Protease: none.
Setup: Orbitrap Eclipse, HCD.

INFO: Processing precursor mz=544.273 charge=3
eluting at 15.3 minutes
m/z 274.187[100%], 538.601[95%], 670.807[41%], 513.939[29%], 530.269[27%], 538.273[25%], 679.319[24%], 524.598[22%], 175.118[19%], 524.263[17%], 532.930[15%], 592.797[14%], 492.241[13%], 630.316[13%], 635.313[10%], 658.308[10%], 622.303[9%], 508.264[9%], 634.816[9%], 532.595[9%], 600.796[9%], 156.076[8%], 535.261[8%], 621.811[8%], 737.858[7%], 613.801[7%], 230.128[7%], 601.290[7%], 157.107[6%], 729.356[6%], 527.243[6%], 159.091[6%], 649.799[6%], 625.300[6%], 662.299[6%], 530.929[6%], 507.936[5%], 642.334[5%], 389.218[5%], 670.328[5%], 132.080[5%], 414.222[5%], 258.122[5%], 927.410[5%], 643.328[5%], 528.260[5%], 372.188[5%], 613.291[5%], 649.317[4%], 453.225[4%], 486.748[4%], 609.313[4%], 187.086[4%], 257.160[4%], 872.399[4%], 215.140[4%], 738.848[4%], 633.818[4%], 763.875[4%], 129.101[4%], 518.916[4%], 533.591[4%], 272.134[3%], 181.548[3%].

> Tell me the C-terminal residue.
R (arginine).

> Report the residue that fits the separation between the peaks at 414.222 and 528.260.
A difference of 114.038 is observed; it matches asparagine (N), residue mass 114.043.

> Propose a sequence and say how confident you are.
AWRNRC[Carbamidomethyl]QNRDVR - 99%

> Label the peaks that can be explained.
157.107,y1-H2O+
159.091,Imm-W
175.118,y1+
230.128,a2+
257.160,y2-NH3+
258.122,b2+
272.134,internal RD
274.187,y2+
372.188,y3-NH3+
389.218,y3+
414.222,b3+
528.260,b4+
538.273,parent-H2O+++
538.601,parent-NH3+++
600.796,y9-NH3++
613.291,b9-NH3++
621.811,b9++
642.334,y5-NH3+
670.807,b10-NH3++
679.319,b10++

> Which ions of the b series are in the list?
b2, b3, b4, b9 and b10.